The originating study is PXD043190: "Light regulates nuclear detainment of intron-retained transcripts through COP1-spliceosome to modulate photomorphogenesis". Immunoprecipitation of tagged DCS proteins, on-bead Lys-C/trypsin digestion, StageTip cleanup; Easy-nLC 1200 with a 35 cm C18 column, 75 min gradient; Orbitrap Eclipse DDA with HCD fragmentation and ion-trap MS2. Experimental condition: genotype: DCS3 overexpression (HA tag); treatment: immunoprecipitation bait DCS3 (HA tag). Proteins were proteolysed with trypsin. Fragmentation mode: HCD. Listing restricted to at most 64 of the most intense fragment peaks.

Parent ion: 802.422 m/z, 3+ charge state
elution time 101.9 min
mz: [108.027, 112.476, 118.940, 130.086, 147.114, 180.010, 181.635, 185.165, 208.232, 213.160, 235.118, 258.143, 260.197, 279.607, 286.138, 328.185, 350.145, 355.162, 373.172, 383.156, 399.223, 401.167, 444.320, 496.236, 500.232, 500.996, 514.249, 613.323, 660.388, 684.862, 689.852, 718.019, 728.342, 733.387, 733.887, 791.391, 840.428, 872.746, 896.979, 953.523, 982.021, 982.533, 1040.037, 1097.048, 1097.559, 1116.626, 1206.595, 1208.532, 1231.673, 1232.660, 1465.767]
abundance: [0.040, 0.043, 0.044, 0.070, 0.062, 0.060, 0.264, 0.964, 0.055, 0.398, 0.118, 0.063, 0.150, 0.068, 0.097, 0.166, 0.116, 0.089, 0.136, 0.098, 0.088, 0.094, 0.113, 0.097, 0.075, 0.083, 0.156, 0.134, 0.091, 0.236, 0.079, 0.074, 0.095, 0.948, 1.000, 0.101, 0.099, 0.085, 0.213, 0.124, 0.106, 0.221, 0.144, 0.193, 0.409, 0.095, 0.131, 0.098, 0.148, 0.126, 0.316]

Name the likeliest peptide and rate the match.
1. VLDN[+0.9840]GLLVDPHDQQSISEALLK (high, 95%)

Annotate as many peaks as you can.
130.086 is y(1)-NH3; 147.114 is y(1); 185.165 is a(2); 213.160 is b(2); 235.118 is int(PH); 260.197 is y(2); 286.138 is int(N[+0.9840]GL); 328.185 is b(3); 350.145 is int(DPH); 399.223 is int(N[+0.9840]GLL); 401.167 is int(LDN[+0.9840]G); 444.320 is y(4); 500.232 is b(5); 613.323 is b(6); 660.388 is y(6); 684.862 is y(12)++; 733.387 is y(13)++; 733.887 is y(13)++ M+1; 840.428 is y(15)++; 896.979 is y(16)++; 953.523 is y(17)++; 982.021 is y(18)++; 1097.048 is y(20)++; 1097.559 is y(20)++ M+1; 1116.626 is y(10); 1231.673 is y(11); 1465.767 is y(13)